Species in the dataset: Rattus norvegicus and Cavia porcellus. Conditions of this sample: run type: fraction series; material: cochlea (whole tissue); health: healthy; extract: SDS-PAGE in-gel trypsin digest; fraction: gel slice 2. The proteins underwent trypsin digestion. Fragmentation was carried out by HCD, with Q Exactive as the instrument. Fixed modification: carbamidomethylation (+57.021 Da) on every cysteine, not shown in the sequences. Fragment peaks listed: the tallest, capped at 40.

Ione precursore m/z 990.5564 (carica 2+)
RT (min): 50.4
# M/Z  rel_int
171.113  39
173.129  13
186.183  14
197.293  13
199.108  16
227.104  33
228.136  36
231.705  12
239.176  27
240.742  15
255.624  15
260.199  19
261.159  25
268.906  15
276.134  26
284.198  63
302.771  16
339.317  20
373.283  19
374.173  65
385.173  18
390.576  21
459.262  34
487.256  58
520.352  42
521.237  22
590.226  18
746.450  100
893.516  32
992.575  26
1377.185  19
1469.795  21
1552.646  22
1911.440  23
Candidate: IGLVQFSNEVFPEFLLK (confidence 99%)
Modified residues: none | Calculated mass: 1979.0768 Da | Precursor error: +10.8 ppm | Matched intensity: 49% | Backbone bonds with an ion: 8 of 16 | Protein match: Collagen type VI alpha 3 chain (COL6A3, A0A286XZP1) | Residues: 835-851 | Taxon: Cavia porcellus | Observed mass: 1979.098 Da | Order not shown by the fragments: I1-G2, V4-E9, P12-E13, L16-K17
Annotation: b2 171.113, y2 260.199, b3 284.198, y3 373.283, int FPE 374.173, int PEFL 487.256, y4 520.352, y6 746.450, y7 893.516, y8 992.575